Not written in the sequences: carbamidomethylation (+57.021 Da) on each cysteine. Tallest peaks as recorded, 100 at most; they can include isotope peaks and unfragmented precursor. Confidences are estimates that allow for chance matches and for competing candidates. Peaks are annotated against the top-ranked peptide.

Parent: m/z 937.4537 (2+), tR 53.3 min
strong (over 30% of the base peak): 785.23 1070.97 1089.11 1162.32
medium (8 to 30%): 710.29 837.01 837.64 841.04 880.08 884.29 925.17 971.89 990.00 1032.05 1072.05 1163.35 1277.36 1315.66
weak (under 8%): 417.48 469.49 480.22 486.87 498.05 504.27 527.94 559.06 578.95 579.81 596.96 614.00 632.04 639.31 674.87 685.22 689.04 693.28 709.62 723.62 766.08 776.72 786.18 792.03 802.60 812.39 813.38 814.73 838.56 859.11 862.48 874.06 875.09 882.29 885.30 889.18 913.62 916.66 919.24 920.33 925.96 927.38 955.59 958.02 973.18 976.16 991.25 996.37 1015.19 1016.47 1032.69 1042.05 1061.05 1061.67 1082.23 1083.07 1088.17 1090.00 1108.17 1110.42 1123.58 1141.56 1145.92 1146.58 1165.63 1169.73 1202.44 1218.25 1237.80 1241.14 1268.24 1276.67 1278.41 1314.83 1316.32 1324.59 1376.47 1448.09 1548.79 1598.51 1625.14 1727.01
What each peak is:
559.06,y4
785.23,y6
884.29,y7
1015.19,y8
1277.36,y10
639.31,y10^2
1376.47,y11
837.64,y14^2
498.05,b5
859.11,b8
990.00,b9
1089.11,b10
1315.66,b12
1598.51,b14
480.22,b5-H2O
710.29,b7-H2O
841.04,b8-H2O
786.18,y6 iso1
885.30,y7 iso1
1090.00,b10 iso1
1278.41,y10 iso1
Sequences that fit:
  SLPEAVMMMVPEPWEK | 0.99
PTMs: none
Elemental formula: C84H132N18O24S3
Precursor mass error: +5.6 ppm
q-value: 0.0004
Protein match: Glutamate synthase (NADH) large subunit (C8U37_10539, A0A2T5IMV9)
Organism: Trichococcus patagoniensis
Measured neutral mass: 1872.893 Da
Residues the ladder does not order: S1-L2, P3-A5, P11-E12, P13-W14, E15-K16

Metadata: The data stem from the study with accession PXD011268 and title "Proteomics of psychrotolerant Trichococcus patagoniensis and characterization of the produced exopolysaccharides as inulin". Species sampled: Trichococcus patagoniensis. Sample details: strain: DSM 18806T; material: cells; treatment: growth at 30 °C; extract: French press lysate, in-gel tryptic digest; fraction: gel slice a. Digestion: trypsin. Instrument = LTQ Orbitrap; fragmentation = CID. MS2 resolution: low (0.5 m/z tolerance).